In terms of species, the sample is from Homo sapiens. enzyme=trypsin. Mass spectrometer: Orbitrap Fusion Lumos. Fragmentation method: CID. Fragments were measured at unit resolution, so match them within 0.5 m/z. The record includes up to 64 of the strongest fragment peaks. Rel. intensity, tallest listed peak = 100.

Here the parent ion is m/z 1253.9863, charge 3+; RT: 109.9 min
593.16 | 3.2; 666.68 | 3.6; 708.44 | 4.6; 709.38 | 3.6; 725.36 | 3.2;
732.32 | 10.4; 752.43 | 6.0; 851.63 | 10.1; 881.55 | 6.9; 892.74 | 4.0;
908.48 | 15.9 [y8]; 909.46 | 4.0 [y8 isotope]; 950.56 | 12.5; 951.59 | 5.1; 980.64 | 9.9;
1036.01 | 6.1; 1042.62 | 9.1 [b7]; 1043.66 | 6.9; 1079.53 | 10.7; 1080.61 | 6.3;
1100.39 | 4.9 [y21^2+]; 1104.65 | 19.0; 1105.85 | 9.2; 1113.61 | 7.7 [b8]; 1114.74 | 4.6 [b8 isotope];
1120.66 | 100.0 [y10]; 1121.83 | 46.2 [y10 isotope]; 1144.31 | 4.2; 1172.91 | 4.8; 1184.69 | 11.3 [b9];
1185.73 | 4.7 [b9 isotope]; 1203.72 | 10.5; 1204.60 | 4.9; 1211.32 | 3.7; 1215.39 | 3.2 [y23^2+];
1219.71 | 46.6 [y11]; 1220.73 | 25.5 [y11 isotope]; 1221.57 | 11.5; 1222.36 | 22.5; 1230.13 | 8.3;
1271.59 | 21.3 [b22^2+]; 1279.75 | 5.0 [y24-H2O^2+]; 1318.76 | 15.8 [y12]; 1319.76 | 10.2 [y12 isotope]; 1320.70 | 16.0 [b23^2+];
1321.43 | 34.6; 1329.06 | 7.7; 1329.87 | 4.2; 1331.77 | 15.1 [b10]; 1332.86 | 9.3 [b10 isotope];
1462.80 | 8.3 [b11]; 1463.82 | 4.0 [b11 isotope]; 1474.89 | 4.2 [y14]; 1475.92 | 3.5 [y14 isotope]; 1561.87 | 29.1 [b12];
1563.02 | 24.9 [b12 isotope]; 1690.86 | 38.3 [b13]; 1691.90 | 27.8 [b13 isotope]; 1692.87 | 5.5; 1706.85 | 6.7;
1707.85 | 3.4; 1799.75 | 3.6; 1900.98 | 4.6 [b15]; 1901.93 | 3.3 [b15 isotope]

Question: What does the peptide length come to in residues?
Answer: A total of 33 residues.

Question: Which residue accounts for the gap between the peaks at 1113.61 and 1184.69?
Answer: Here the gap is 71.08, a match for alanine (A) with its residue mass of 71.04.

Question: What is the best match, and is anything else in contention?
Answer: [+304.2071]-ALQDPNVAAFMVEPIQGEAGVVVPDPGYLM[+15.9949]GVR, probability 98%

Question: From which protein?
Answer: Ornithine aminotransferase, mitochondrial (OAT, P04181), residues 218 to 250.

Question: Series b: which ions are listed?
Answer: b7, b8, b9, b10, b11, b12, b13, b15, b22 and b23.

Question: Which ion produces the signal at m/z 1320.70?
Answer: You are looking at b23^2+ at m/z 1320.70, which corresponds to the first 23 residues (ALQDPNVAAFMVEPIQGEAGVVV), charge 2+.

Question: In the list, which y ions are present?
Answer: y8, y10, y11, y12, y14, y21 and y23.